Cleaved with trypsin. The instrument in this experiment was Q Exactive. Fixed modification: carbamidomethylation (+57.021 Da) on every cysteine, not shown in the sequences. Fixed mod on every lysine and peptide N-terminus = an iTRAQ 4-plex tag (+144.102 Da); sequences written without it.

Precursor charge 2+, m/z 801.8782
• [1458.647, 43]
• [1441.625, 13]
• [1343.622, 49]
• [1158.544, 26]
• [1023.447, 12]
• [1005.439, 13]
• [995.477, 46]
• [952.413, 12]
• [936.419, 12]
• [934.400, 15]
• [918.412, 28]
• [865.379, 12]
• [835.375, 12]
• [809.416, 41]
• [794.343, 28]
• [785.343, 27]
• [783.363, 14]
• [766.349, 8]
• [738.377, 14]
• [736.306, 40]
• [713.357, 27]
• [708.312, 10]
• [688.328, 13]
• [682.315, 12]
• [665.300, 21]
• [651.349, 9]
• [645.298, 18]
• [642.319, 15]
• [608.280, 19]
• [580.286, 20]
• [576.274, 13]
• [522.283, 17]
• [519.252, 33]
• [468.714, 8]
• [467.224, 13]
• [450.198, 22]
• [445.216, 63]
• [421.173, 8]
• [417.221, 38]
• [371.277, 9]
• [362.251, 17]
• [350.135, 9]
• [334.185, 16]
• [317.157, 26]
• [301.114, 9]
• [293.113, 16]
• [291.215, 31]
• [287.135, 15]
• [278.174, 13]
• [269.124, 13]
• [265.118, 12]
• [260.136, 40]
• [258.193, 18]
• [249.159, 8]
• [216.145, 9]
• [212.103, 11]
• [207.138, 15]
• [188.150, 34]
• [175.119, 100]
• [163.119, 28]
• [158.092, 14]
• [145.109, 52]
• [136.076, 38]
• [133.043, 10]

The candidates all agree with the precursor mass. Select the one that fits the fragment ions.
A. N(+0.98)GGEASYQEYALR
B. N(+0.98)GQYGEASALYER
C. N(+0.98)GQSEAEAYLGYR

Choose B, N(+0.98)GQYGEASALYER. Matched b and y ions per candidate: 6 for A, 17 for B and 6 for C.

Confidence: near certain
Peak assignments: y(1) (175.119) | y(3) (467.224) | y(5) (651.349) | y(6) (738.377) | y(7) (809.416) | y(9) (995.477) | y(10) (1158.544) | y(12) (1343.622) | b(1) (260.136) | b(2) (317.157) | b(3) (445.216) | b(4) (608.280) | b(5) (665.300) | b(6) (794.343) | b(7) (865.379) | b(8) (952.413) | b(9) (1023.447) | y(1)-17 (158.092) | y(2)-17 (287.135) | y(3)-17 (450.198) | b(8)-18 (934.400) | b(9)-18 (1005.439) | a(3) (417.221) | a(4) (580.286) | a(6) (766.349) | int(YE-28) (265.118) | int(YE) (293.113) | int(YGE) (350.135) | int(YGEA) (421.173) | imm Y (136.076) | tag ion (145.109)